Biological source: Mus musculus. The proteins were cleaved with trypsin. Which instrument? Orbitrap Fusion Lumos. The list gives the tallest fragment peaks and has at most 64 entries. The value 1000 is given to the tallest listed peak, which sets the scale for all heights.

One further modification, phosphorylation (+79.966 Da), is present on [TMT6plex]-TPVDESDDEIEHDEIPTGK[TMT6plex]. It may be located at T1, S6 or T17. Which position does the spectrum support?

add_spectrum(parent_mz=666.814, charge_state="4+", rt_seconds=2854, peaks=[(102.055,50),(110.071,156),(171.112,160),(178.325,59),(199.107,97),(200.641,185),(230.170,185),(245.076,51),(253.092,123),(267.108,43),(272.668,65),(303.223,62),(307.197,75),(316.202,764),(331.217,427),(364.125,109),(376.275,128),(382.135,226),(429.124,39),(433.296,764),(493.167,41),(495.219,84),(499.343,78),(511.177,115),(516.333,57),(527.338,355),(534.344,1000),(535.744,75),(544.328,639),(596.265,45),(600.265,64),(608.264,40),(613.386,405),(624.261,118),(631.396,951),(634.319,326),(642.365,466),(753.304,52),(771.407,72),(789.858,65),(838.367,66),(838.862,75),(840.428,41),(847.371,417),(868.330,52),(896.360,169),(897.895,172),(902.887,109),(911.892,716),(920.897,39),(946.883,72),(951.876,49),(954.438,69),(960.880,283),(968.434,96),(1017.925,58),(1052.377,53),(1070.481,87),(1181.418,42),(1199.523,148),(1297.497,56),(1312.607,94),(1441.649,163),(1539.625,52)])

The site that agrees with b(1) at 331.217, b(3) at 527.338 and b(4) at 642.365 is S6 and not T1. Localization to S6 is in line with y(4)^2 at 316.202, y(3) at 534.344 and y(4) at 631.396; localization to T17 is not. Answer: S6 ([TMT6plex]-TPVDES[Phospho]DDEIEHDEIPTGK[TMT6plex]).

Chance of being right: 0.99
Fragment ions: 102.06 immonium E; 110.07 immonium H; 171.11 int(PT-CO); 199.11 int(PT); 230.17 cleaved tag; 245.08 int(DE); 253.09 int(HD); 267.11 int(EH); 303.22 a(1); 307.20 y(4)-H2O^2; 316.20 y(4)^2; 331.22 b(1); 364.13 int(EHD-H2O); 376.28 y(1); 382.14 int(EHD); 433.30 y(2); 495.22 int(IEHD); 499.34 a(3); 511.18 int(EHDE); 516.33 y(3)-H2O; 527.34 b(3); 534.34 y(3); 613.39 y(4)-H2O; 631.40 y(4); 642.37 b(4); 771.41 b(5); 789.86 b(12)-H3PO4^2; 840.43 b(6)-H3PO4; 847.37 b(13)-H3PO4^2; 896.36 b(13)^2; 911.89 b(14)-H3PO4^2; 951.88 b(14)-H2O^2; 960.88 b(14)^2; 968.43 b(15)-H3PO4^2; 1070.48 b(8)-H3PO4; 1199.52 b(9)-H3PO4; 1297.50 b(9); 1312.61 b(10)-H3PO4; 1441.65 b(11)-H3PO4; 1539.63 b(11)